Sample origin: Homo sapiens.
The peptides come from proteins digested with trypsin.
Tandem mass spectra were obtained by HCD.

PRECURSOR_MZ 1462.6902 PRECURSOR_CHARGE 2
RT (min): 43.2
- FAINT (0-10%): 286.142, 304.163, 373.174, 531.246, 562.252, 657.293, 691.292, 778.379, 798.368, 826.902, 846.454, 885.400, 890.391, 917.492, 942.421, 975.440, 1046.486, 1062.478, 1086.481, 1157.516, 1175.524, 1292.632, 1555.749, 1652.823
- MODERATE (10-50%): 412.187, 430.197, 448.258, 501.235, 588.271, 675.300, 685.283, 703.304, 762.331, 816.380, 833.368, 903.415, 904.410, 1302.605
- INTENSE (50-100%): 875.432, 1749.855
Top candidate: [Acetyl]-ATASGASDLSGSGAPPPGVGAQAAAAAEEEER
P(correct): 0.99
Calculated monoisotopic mass: 2923.3432 Da
Precursor error: +7.8 ppm
Organism: Homo sapiens
Precursor neutral mass: 2923.366 Da
Ion assignments:
286.14,b3
304.16,y2
373.17,b4
412.19,b5-H2O
430.20,b5
448.26,internal PPPGV
501.24,b6
562.25,y4
588.27,b7
675.30,a8
685.28,b8-H2O
691.29,y5
703.30,b8
762.33,y6
778.38,y16++
798.37,b9-H2O
816.38,b9
826.90,y17++
833.37,y7
875.43,y18++
885.40,b10-H2O
903.42,b10
904.41,y8
942.42,b11-H2O
975.44,y9
1046.49,y10
1086.48,b13-H2O
1157.52,b14-H2O
1175.52,b14
1302.61,y13
1555.75,y16
1749.86,y18